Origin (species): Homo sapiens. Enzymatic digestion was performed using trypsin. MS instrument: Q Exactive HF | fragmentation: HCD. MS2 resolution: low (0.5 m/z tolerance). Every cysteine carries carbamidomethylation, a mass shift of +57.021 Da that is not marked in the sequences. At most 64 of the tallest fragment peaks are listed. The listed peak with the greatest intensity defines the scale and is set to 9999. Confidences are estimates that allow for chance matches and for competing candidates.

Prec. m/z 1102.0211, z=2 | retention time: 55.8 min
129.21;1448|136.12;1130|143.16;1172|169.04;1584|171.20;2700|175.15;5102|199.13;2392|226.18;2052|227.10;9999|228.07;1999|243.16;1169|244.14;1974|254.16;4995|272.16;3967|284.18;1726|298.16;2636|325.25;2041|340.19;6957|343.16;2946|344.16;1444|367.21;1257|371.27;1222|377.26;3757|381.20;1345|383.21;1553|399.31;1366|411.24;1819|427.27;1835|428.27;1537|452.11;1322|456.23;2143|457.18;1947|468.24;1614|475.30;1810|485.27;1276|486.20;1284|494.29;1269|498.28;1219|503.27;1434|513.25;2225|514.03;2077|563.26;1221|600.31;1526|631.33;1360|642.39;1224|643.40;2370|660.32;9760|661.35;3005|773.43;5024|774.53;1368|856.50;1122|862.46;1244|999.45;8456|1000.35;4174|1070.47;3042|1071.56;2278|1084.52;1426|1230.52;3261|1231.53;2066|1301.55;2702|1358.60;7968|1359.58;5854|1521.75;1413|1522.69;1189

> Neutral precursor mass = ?
2202.028 Da, found by subtracting 1.00728 from the m/z and multiplying the difference by 2.

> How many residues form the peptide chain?
The peptide is 21 residues long.

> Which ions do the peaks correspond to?
136.12 -> imm. Y, 143.16 -> a2, 171.20 -> b2, 175.15 -> y1, 244.14 -> a3, 254.16 -> b3-H2O, 272.16 -> b3, 325.25 -> b4-H2O, 343.16 -> b4, 377.26 -> y3, 563.26 -> y5, 660.32 -> y6, 661.35 -> y6 13C, 773.43 -> y7, 774.53 -> y7 13C, 999.45 -> y9, 1000.35 -> y9 13C, 1070.47 -> y10, 1071.56 -> y10 13C, 1230.52 -> y11, 1231.53 -> y11 13C, 1301.55 -> y12, 1358.60 -> y13, 1359.58 -> y13 13C, 1521.75 -> y14, 1522.69 -> y14 13C

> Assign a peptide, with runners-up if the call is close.
VATAPELYGACAPELPGESDR (almost certain)

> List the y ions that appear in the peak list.
y1, y3, y5, y6, y7, y9, y10, y11, y12, y13 and y14.

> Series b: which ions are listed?
b2, b3 and b4.